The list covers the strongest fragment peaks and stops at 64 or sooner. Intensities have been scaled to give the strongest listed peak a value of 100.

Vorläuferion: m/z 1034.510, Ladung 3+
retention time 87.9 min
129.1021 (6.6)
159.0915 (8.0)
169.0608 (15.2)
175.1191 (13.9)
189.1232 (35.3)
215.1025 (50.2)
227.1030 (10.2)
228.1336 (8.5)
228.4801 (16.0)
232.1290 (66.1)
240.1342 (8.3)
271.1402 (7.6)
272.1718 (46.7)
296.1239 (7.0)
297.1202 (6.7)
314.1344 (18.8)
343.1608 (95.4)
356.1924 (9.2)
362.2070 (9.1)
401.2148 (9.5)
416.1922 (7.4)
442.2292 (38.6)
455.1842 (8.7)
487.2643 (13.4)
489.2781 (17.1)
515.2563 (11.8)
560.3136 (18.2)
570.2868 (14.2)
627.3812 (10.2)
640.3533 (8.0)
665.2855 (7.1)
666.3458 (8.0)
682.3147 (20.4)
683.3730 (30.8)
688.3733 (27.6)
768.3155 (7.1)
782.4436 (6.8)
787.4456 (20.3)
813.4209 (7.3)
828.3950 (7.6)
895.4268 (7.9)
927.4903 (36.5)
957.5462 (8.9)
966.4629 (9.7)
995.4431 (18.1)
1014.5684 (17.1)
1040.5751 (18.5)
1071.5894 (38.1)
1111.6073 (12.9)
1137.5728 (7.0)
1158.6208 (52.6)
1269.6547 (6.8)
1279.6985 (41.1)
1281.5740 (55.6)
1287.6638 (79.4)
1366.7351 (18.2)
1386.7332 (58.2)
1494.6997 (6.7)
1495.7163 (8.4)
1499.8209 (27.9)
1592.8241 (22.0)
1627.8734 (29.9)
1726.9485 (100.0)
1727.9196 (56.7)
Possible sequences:
1. VTAGWPSEPGQGDLNPESPAALGQDLLEPR | fairly confident
Mods: none; Monoisotopic mass: 3100.5102 Da; Backbone bonds with an ion: 12 of 29; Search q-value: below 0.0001; Source protein: Ras-responsive element-binding protein 1 (RREB1, Q92766); Residues: 1636-1665; Organism: Homo sapiens
Ions assigned: 159.0915: imm(W) | 175.1191: y1 | 272.1718: y2 | 401.2148: y3 | 487.2643: a5 | 515.2563: b5 | 627.3812: y5 | 640.3533: y12++ | 828.3950: b8 | 927.4903: y8 | 1040.5751: y9 | 1111.6073: y10 | 1137.5728: y22++ | 1279.6985: y12 | 1366.7351: y13 | 1592.8241: y15

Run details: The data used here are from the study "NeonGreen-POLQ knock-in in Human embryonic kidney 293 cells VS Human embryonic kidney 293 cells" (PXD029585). The sample is from Homo sapiens. Conditions of this sample: strain: HEK-293T; material: nuclear extract; extract: mNeonGreen-Trap immunoprecipitation. Protease for the digest: trypsin. Data were collected with HCD fragmentation on Orbitrap Exploris 480.